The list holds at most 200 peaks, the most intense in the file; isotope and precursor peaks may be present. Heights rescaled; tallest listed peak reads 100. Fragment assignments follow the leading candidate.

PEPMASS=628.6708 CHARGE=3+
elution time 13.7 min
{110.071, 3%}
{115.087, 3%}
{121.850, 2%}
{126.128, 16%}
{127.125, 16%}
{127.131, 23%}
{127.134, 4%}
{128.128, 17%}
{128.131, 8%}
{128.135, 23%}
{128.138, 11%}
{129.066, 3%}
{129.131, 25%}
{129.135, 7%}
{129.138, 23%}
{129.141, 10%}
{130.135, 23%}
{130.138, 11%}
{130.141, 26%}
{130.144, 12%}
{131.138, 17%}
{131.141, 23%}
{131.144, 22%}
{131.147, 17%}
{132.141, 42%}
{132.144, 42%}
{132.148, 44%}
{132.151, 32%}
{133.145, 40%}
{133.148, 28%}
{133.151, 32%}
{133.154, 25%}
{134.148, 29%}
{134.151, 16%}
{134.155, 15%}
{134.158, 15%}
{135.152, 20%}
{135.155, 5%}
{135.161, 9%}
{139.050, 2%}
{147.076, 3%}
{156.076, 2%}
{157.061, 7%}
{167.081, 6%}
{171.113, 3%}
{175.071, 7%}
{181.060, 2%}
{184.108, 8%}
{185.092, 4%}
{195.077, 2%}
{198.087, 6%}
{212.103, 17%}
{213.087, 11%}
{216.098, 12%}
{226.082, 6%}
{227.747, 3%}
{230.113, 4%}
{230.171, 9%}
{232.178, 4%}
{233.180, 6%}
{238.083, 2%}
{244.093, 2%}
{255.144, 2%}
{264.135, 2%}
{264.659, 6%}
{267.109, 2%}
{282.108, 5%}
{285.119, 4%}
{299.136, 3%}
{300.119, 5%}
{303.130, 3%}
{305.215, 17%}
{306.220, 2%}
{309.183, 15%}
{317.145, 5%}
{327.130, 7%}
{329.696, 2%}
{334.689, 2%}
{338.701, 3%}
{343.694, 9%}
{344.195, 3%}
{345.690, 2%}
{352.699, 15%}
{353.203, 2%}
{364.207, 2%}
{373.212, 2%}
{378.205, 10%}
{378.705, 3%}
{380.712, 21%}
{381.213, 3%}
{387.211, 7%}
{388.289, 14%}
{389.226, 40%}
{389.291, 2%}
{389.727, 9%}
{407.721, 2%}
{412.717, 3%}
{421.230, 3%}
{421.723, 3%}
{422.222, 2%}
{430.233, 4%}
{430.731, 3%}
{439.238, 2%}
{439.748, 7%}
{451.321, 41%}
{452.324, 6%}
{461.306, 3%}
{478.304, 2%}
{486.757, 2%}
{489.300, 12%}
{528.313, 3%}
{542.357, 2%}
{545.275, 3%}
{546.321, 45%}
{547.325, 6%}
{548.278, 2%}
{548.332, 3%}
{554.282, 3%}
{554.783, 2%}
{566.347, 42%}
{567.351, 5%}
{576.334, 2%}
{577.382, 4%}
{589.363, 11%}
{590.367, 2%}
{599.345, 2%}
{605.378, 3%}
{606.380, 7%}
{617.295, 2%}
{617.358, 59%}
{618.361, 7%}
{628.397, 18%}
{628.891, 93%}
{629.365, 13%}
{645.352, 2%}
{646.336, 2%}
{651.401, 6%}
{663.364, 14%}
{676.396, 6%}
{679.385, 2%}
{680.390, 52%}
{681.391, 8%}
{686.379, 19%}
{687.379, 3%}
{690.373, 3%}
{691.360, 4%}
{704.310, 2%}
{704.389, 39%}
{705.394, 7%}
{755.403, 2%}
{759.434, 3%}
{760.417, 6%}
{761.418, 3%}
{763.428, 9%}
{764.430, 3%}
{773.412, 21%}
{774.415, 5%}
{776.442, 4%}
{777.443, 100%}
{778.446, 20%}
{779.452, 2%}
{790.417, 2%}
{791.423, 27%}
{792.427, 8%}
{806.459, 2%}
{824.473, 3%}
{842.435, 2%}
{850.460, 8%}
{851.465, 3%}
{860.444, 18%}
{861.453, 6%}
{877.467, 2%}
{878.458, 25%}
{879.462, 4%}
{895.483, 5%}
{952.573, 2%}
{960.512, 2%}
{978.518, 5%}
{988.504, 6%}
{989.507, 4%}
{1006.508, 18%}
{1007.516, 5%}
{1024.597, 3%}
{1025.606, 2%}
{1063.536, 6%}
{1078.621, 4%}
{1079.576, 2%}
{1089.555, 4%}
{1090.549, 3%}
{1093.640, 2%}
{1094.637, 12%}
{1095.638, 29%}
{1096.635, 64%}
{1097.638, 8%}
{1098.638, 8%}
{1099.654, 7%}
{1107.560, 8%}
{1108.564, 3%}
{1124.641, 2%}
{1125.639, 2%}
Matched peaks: y1 +K(+304.21) (451.321), y2 +D (566.347), y3 +N (680.390), y4 +P (777.443), y4++ (389.226), y5++ +T (439.748), b2 +(+304.21)-PS (489.300), b3 +G (546.321), b4 +A (617.358), b5 +S (704.389), b6 +S (791.423), b7 +S (878.458), b8 +Q (1006.508), b9 +T (1107.560), y3-NH3 (663.364), y4-H2O (759.434), y4-NH3 (760.417), y4-NH3++ (380.712), b3-H2O (528.313), b4-H2O (599.345), b5-H2O (686.379), b6-H2O (773.412), b7-H2O (860.444), b8-H2O (988.504), b9-H2O (1089.555), a2 (461.306), a4 (589.363), a5 (676.396), a6 (763.428), a7 (850.460), a8 (978.518), internal GA (129.066), internal SS-CO (147.076), internal SS-H2O (157.061), internal SS (175.071), internal PN-CO (184.108), internal SQ-H2O (198.087), internal PN (212.103), internal SQ (216.098), internal QT (230.113), internal SSQ-H2O (285.119), internal SQT-H2O (299.136), internal SSQ (303.130), internal SQT (317.145), internal PND (327.130), tag ion (305.215), reporter ion (126.128), reporter ion (127.125), reporter ion (127.131), reporter ion (127.134), reporter ion (128.128), reporter ion (128.131), reporter ion (128.135), reporter ion (128.138), reporter ion (129.131), reporter ion (129.135), reporter ion (129.138), reporter ion (129.141), reporter ion (130.135), reporter ion (130.138), reporter ion (130.141), reporter ion (130.144), reporter ion (131.138), reporter ion (131.141), reporter ion (131.144), reporter ion (131.147), reporter ion (132.141), reporter ion (132.144), reporter ion (132.148), reporter ion (132.151), reporter ion (133.145), reporter ion (133.148), reporter ion (133.151), reporter ion (133.154), reporter ion (134.148), reporter ion (134.151), reporter ion (134.155), reporter ion (134.158), reporter ion (135.152), reporter ion (135.155), reporter ion (135.161), tag ion isotope (306.220), y4-NH3++ isotope (381.213), y4++ isotope (389.727), y1 isotope (452.324), b3 isotope (547.325), b3 2nd isotope (548.332), y2 isotope (567.351), a4 isotope (590.367), b4 isotope (618.361), y3 isotope (681.391), b5-H2O isotope (687.379), b5 isotope (705.394), y4-NH3 isotope (761.418), a6 isotope (764.430), b6-H2O isotope (774.415), y4 isotope (778.446), y4 2nd isotope (779.452), b6 isotope (792.427), a7 isotope (851.465), b7-H2O isotope (861.453), b7 isotope (879.462), b8-H2O isotope (989.507), b8 isotope (1007.516), b9-H2O isotope (1090.549), b9 isotope (1108.564)
Proposed peptide: (+304.21)-PSGASSSQTPNDK(+304.21) (confidence 99%)
Modifications: a TMTpro tag on the N-terminus and a TMTpro tag on K13
Monoisotopic mass: 1882.9882 Da
Error: +1.3 ppm
Intensity explained: 74%
Bond coverage: 11 of 12
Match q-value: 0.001
Protein match: tRNA-uridine aminocarboxypropyltransferase 2 (DTWD2, Q8NBA8)
Organism: Homo sapiens
Neutral mass: 1882.991 Da
Order not fixed by the main ion series: P1-S2

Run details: Sampled organism(s): Homo sapiens. Cleavage enzyme: trypsin. Ion dissociation was performed by HCD.